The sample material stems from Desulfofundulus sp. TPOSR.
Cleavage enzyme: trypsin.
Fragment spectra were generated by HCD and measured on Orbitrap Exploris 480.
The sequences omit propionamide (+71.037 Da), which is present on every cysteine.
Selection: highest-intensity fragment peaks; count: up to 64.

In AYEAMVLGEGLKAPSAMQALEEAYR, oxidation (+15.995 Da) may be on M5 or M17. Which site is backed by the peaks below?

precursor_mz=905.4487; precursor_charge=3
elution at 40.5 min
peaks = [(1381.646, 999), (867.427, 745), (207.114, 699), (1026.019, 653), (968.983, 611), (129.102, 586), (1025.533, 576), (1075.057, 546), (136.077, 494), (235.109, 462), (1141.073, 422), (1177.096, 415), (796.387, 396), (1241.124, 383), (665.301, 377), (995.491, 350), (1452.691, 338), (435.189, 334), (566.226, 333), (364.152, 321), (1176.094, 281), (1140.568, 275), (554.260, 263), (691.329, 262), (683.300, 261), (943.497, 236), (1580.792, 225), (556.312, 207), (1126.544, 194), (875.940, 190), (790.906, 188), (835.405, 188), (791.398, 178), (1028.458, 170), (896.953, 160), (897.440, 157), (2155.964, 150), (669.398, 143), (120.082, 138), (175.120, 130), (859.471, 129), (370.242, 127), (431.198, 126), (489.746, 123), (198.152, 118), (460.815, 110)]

A modification at M17 accounts for y18^2 at 968.983, y19^2 at 1025.533 and y12 at 1381.646, whereas one at M5 does not. The position is M17, as in AYEAMVLGEGLKAPSAM[Oxidation]QALEEAYR.

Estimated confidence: confident
Matched peaks: 175.12 -> y1, 1381.65 -> y12, 691.33 -> y12^2, 1452.69 -> y13, 1580.79 -> y14, 875.94 -> y16^2, 968.98 -> y18^2, 1025.53 -> y19^2, 1075.06 -> y20^2, 1140.57 -> y21^2, 1176.09 -> y22^2, 235.11 -> b2, 364.15 -> b3, 435.19 -> b4, 566.23 -> b5, 665.30 -> b6, 835.41 -> b8, 867.43 -> y16-NH3^2, 207.11 -> a2, 431.20 -> EAMV internal, 136.08 -> imm(Y), 1141.07 -> y21^2 M+1